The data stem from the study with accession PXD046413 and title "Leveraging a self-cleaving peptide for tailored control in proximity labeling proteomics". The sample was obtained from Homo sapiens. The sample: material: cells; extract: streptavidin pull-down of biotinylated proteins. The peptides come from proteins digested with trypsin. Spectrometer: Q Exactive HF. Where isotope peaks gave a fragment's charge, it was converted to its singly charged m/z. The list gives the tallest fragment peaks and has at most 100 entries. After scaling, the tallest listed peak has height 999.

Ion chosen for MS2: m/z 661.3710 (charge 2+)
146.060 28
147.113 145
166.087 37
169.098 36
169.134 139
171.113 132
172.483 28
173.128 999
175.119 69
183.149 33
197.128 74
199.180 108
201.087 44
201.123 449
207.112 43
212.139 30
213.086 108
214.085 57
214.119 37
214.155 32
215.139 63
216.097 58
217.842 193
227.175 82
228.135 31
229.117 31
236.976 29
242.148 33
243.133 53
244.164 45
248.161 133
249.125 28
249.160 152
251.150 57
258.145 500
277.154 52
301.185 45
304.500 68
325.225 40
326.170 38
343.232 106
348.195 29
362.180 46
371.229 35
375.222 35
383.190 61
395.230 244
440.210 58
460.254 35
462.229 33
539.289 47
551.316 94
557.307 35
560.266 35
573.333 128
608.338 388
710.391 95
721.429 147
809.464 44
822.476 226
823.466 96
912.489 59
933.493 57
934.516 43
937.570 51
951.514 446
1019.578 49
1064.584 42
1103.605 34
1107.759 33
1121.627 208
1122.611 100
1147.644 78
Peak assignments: no ion series assigned
Leading candidate: unassigned
Precursor neutral mass: 1320.727 Da